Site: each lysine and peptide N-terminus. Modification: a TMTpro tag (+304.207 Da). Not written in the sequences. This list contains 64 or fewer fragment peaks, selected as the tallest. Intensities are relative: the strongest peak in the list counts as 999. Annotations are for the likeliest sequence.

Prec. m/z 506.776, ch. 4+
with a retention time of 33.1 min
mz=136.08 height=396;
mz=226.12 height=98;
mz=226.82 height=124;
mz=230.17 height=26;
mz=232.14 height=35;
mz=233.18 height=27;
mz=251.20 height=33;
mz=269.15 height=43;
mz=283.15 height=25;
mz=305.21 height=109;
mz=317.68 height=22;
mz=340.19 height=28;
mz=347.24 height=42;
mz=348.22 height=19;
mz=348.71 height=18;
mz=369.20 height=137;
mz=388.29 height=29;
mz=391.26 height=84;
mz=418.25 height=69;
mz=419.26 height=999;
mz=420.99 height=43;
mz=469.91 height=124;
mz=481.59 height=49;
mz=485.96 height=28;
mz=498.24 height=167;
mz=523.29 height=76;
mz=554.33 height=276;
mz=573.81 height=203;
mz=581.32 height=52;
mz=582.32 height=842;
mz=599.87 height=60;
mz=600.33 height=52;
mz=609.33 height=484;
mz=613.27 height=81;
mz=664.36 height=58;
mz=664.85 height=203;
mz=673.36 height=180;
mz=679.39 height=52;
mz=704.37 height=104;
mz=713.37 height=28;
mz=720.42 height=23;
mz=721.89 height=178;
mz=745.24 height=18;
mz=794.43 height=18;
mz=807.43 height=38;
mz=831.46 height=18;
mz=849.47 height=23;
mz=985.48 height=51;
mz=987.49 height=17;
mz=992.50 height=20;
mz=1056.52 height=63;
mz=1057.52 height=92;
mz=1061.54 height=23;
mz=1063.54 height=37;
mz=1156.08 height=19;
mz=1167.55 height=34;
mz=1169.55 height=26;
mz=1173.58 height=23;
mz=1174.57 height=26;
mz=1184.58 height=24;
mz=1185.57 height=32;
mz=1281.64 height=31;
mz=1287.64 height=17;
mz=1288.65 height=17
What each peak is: y2 at 232.14; y3 at 369.20; y4 at 498.24; y5 at 613.27; y6++ at 523.29; y7++ at 573.81; y8++ at 609.33; y9++ at 673.36; y10++ at 721.89; y10+++ at 481.59; b1 at 419.26; b2 at 582.32; b4 at 807.43; y8-H2O++ at 600.33; y9-H2O++ at 664.36; y9-NH3++ at 664.85; y10-NH3++ at 713.37; a1 at 391.26; a2 at 554.33; internal PQ at 226.12; internal ATKD at 720.42; immonium Y at 136.08; intact tag at 305.21
Best candidate: NYPQATKDEHGR
Probability correct: 0.99
Modified residues: only the fixed ones | Formula: C75[13C]14H140N22[15N]4O27 | Calculated monoisotopic mass: 2023.0732 Da | Cleavages seen: 10 of 11 | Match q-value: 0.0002 | Residues whose order the peaks leave open: G11-R12

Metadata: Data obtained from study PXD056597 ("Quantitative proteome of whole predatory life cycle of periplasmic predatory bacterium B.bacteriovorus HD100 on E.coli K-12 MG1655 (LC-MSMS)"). The biological source of the sample is Bdellovibrio bacteriovorus HD100. Recorded for this sample: strain: HD100 and K-12 MG1655; material: cell pellet; genotype: wild type; medium: Ca/HEPES buffer. For digestion, trypsin was used. Which instrument? Orbitrap Fusion Lumos.